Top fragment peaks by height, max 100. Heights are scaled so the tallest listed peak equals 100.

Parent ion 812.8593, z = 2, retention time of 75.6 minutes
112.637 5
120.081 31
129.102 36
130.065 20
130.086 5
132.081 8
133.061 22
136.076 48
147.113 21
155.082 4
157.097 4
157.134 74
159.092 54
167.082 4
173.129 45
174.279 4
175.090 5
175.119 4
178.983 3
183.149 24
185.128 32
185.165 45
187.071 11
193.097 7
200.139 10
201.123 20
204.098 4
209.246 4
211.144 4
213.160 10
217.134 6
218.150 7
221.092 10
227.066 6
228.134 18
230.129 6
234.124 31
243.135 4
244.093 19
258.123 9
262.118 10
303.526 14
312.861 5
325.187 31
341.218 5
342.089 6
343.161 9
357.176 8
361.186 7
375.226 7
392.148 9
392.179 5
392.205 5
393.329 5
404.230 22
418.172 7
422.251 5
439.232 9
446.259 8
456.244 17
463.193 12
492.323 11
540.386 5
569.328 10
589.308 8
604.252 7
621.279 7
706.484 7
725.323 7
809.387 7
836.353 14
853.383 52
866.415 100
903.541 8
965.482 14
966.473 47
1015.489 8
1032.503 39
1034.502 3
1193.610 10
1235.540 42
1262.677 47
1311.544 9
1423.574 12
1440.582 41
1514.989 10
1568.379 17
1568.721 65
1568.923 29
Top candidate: AIEDDDIGALAEWAN + a sodium ion in place of a proton (+21.982 Da) (site open)
Conf.: strong, 90%
Protein: Snf7-related (G4VK88)
Ion assignments: 133.061 (y1); 204.098 (y2); 725.323 (y6); 853.383 (y8); 966.473 (y9); 1311.544 (y12); 1440.582 (y13); 185.128 (b2); 1235.540 (b12); 187.071 (y2-NH3); 836.353 (y8-NH3); 1423.574 (y13-NH3); 157.134 (a2); 357.176 (DIGA internal); 159.092 (imm W)

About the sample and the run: Sample origin: Schistosoma mansoni. Proteolytic enzyme: trypsin.